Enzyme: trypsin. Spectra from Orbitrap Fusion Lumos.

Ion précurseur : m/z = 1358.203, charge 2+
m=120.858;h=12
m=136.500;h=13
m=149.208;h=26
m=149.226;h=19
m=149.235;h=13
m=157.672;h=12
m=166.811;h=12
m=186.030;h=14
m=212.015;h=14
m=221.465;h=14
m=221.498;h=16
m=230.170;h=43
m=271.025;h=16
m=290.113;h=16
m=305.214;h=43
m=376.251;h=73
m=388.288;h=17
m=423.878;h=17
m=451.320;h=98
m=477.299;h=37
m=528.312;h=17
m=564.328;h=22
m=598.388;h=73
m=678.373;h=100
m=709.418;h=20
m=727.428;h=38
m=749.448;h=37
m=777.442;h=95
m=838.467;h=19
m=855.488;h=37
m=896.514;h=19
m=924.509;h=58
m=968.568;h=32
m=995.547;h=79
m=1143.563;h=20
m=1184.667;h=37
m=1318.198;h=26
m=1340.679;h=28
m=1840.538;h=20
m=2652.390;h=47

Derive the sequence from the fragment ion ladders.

Precursor m/z 1358.203, charge 2+, neutral mass 2714.391 Da.

y ladder from the C-terminus, baseline water + proton = 19.018:
y1 451.320: +432.302 = K(+304.21)
y2 598.388: +147.068 = F
y3 727.428: +129.040 = E
y4 855.488: +128.060 = Q
y5 968.568: +113.080 = L/I
The whole peptide (MH+) lies 1746.83 above the last y ion, matching a gap (residues unknown)

b series, reading in from the N-terminus, initial value a proton (1.007):
b1 376.251: +375.244 = A with the terminal +304.21
b2 477.299: +101.048 = T
b3 564.328: +87.029 = S
b4 678.373: +114.045 = N
b5 777.442: +99.069 = V
b6 924.509: +147.067 = F
b7 995.547: +71.038 = A

The complement of y 968.568 lies 752.29 from b 995.547: a gap (residues unknown)

Reading, N- to C-terminus: [TMTpro]-ATSNVFA{752.29}LQEFK[TMTpro] (unresolved stretches are given as masses). Mass does not tell L from I, so L stands for either.

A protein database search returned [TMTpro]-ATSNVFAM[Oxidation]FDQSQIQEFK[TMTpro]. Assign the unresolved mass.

752.29 Da is M[Oxidation]FDQSQ, whose residues add up to 752.280.
Total: 2714.387 Da calculated, 2714.391 Da from the precursor.

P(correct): 0.99
Annotated peaks:
451.320	y1
598.388	y2
727.428	y3
855.488	y4
968.568	y5
376.251	b1
477.299	b2
564.328	b3
678.373	b4
777.442	b5
924.509	b6
995.547	b7
709.418	y3-H2O
838.467	y4-NH3
1340.679	b10-CH4SO
749.448	a5
896.514	a6
305.214	tag ion